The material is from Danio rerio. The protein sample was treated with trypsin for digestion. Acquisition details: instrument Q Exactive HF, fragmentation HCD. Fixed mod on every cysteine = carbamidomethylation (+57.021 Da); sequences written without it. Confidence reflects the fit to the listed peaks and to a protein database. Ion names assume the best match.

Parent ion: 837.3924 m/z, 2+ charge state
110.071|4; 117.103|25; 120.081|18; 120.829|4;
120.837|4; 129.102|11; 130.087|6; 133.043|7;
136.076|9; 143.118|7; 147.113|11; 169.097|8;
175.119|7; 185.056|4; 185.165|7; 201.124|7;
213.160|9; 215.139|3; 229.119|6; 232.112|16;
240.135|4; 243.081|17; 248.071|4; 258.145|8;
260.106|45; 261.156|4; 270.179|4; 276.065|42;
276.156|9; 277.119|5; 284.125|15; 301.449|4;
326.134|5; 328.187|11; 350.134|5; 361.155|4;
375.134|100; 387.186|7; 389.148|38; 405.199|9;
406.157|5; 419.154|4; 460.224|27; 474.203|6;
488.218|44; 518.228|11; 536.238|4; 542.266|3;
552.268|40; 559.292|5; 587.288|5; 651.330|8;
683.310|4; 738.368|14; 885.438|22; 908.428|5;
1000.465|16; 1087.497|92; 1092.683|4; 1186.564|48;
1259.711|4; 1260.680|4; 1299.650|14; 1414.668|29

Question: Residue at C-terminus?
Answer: K (lysine).

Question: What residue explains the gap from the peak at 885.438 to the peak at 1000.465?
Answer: A difference of 115.027 is observed; it matches aspartate (D), residue mass 115.027.

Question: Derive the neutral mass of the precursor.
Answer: Result 1672.770 Da; calc: (m/z − 1.00728) × 2.

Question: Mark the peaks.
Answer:
  147.11 y1 +K
  276.16 y2 +E
  405.20 y3 +E
  552.27 y4 +F
  651.33 y5 +V
  738.37 y6 +S
  885.44 y7 +F
  1000.47 y8 +D
  1087.50 y9 +S
  1186.56 y10 +V
  1299.65 y11 +L
  1414.67 y12 +D
  260.11 b2 +VC
  375.13 b3 +D
  488.22 b4 +L
  587.29 b5 +V
  129.10 y1-H2O
  130.09 y1-NH3
  258.15 y2-H2O
  387.19 y3-H2O
  232.11 a2
  460.22 a4
  559.29 a5
  185.17 int. LV-CO
  201.12 int. DL-CO
  213.16 int. LV
  229.12 int. DL
  248.07 int. CD-CO
  276.07 int. CD
  277.12 int. FE
  328.19 int. DLV
  350.13 int. SDF
  389.15 int. CDL
  120.08 imm F
  133.04 imm C(cam)

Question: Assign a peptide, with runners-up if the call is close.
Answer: VCDLVSDFSVFEEK 0.99

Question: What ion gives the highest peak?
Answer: m/z 375.134 is assigned as b3, that is, the first 3 residues (VCD), charge 1+.

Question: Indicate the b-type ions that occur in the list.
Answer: b2, b3, b4 and b5.